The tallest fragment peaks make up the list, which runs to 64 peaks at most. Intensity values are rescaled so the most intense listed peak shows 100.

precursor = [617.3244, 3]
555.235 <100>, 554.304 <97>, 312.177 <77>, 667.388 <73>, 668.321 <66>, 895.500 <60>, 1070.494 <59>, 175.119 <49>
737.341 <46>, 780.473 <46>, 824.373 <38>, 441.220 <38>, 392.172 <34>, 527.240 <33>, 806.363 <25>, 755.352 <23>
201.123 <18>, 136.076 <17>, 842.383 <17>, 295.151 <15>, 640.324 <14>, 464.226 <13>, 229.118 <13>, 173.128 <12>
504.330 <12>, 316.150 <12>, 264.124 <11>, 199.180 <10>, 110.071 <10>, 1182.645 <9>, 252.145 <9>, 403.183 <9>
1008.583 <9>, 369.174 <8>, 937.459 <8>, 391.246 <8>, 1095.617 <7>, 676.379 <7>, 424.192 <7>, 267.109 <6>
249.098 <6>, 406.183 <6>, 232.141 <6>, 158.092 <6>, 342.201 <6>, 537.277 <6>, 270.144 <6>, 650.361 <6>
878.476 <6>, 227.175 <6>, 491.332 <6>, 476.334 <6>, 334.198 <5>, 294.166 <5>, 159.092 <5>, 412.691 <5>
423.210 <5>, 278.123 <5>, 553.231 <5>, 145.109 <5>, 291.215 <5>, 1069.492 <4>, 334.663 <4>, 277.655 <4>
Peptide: (itraq4)-SC(cam)YLSSLDLLLEHR
Confidence: 0.99
PTMs: an iTRAQ 4-plex tag on the N-terminus and carbamidomethylation on C2
Chemical formula: C78[13C]3H132N21[15N]O25S
Calculated mass: 1848.9526 Da
Intensity explained: 88%
Bonds covered: 13 of 13
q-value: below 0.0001
Species: Mus musculus
Order taken from the database: none
Assigned peaks: immonium H (110.071) | immonium Y (136.076) | whole tag (145.109) | y1-NH3 (158.092) | internal LS-CO (173.128) | y1 (175.119) | internal LL-CO (199.180) | internal LS (201.123) | internal LL (227.175) | internal LD (229.118) | b1 (232.141) | internal EH-H2O (249.098) | internal EH (267.109) | y4^2+ (277.655) | y2-H2O (294.166) | y2-NH3 (295.151) | y2 (312.177) | internal SLD (316.150) | y5^2+ (334.198) | internal LDL (342.201) | b2 (392.172) | internal SSLD (403.183) | y3-H2O (423.210) | y3-NH3 (424.192) | y3 (441.220) | a3 (527.240) | y4-NH3 (537.277) | y4 (554.304) | b3 (555.235) | a4 (640.324) | y5-NH3 (650.361) | y5 (667.388) | b4 (668.321) | b5-H2O (737.341) | b5 (755.352) | y6 (780.473) | b6-H2O (824.373) | b6 (842.383) | y7-NH3 (878.476) | y7 (895.500) | b7-H2O (937.459) | y8 (1008.583) | b8 (1070.494) | y9 (1095.617) | y10 (1182.645)

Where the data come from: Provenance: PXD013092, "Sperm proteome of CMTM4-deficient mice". The sample derives from Mus musculus. Experimental condition: material: sperm; itraq mix: Cmtm4 knockout and wild type. Protein cleavage by trypsin. For these measurements the instrument was Q Exactive.